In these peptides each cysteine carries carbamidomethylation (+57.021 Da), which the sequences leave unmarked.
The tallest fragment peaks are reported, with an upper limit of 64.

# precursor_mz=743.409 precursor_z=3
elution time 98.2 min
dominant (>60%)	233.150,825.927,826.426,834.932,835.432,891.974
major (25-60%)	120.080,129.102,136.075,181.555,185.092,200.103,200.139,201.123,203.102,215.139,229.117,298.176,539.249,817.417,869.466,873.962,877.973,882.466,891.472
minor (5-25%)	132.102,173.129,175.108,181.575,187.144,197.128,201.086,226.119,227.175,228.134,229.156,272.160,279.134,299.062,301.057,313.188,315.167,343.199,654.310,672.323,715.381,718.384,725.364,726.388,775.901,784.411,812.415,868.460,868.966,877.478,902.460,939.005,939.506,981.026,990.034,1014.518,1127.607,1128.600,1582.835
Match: QALNEVKGRILDDDTIITTL
Posterior probability: 90%
Monoisotopic mass: 2227.2060 Da
Intensity explained: 41%
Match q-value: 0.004
Protein match: Cytoplasmic dynein 1 heavy chain 1 (DYNC1H1, Q14204)
Species: Homo sapiens
Interpreted peaks:
- 826.426: b15-NH3(2+)
- 233.150: y2
- 835.432: b15(2+) M+1
- 834.932: b15(2+)
- 825.927: b15-H2O(2+)
- 882.466: b16-H2O(2+)
- 891.472: y8
- 215.139: y2-H2O
- 539.249: b5-NH3
- 200.103: b2
- 939.506: b17-NH3(2+)
- 990.034: b18-NH3(2+)
- 132.102: y1
- 784.411: b14(2+)
- 939.005: b17-H2O(2+)
- 718.384: b13-NH3(2+)
- 775.901: b14-NH3(2+)
- 313.188: b3

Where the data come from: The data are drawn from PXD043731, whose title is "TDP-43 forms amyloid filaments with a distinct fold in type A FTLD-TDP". Organism of origin: Homo sapiens. The study determines cryo-EM structures of assembled TDP-43 filaments from prefrontal cortex of individuals with type A FTLD-TDP. Mass spectrometry of the sarkosyl-insoluble, pronase-treated filament fraction was used to identify post-translational modifications of assembled TDP-43. The two runs are STAGE-tip fractions of chymotryptic digests; there is no control group. The enzyme used for digestion was chymotrypsin. MS2 spectra: HCD, acquired on Orbitrap Eclipse.